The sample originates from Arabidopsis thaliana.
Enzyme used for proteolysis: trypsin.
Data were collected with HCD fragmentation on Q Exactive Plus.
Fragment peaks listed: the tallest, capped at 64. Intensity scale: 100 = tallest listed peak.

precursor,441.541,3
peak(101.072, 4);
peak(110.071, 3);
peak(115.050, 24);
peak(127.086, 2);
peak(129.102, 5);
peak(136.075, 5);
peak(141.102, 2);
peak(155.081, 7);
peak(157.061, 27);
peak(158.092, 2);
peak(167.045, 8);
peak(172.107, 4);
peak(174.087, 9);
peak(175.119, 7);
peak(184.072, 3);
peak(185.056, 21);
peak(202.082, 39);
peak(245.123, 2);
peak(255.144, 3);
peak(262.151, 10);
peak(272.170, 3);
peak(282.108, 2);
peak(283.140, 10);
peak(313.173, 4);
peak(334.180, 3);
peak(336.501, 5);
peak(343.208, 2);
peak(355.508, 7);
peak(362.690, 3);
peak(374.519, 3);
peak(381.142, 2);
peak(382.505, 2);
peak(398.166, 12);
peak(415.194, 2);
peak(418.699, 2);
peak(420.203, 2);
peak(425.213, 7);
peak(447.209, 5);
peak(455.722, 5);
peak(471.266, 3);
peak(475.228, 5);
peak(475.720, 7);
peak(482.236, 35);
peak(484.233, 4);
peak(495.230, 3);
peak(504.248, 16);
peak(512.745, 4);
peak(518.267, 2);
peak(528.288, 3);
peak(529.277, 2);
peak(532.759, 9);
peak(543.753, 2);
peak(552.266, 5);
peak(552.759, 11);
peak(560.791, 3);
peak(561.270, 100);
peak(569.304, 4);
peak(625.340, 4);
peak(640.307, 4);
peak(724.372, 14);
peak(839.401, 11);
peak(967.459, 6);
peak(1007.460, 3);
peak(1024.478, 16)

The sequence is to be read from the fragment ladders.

The precursor ion (m/z 441.541, charge 3+) has a neutral mass of 1321.601 Da.

Here is the y series, read from the C-terminus and starting from water plus a proton (19.018):
y1 175.119: +156.101 = R
y2 262.151: +87.032 = S
y3 425.213: +163.062 = Y
y4 482.236: +57.023 = G
y(n) 724.372: +242.136 = a gap (could be E + L/I, or K + N, in either order)
y(n) 839.401: +115.029 = D
y(n) 967.459: +128.058 = Q
y(n) 1024.478: +57.019 = G
Intact peptide (MH+) less the final y ion: 298.13 = a gap (residues unknown)

That gives [298.13 Da]GQD[242.136 Da]GYSR; these steps do not settle the rest.

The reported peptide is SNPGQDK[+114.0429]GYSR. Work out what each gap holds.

- SNP: calculated 298.128, observed 298.13
- K[+114.0429]: calculated 242.138, observed 242.136
The whole peptide comes to 1321.601 Da, against 1321.601 measured.

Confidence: 99%
Peak identities:
- y(9) 2+, 561.270
- b(2), 202.082
- y(4), 482.236
- b(2)-NH3, 185.056
- y(8), 1024.478
- y(5), 724.372
- int PGQD, 398.166
- y(6), 839.401
- y(9)-NH3 2+, 552.759
- y(2), 262.151
- int PGQ, 283.140
- a(2), 174.087
- y(1), 175.119
- y(3), 425.213
- y(7)-NH3 2+, 475.720
- int PG, 155.081
- y(7), 967.459
- y(7)-H2O 2+, 475.228
- y(9)-H2O 2+, 552.266
- imm. Y, 136.075
- y(7) 2+, 484.233
- y(8) 2+, 512.745
- imm. Q, 101.072
- int PGQDK[+114.0429], 640.307
- y(5) 2+, 362.690
- b(2)-H2O, 184.072
- y(9) 3+, 374.519
- y(8)-NH3, 1007.460
- int DK[+114.0429]G, 415.194
- y(2)-NH3, 245.123
- y(6) 2+, 420.203
- int PG-CO, 127.086
- b(3)-NH3, 282.108
- y(1)-NH3, 158.092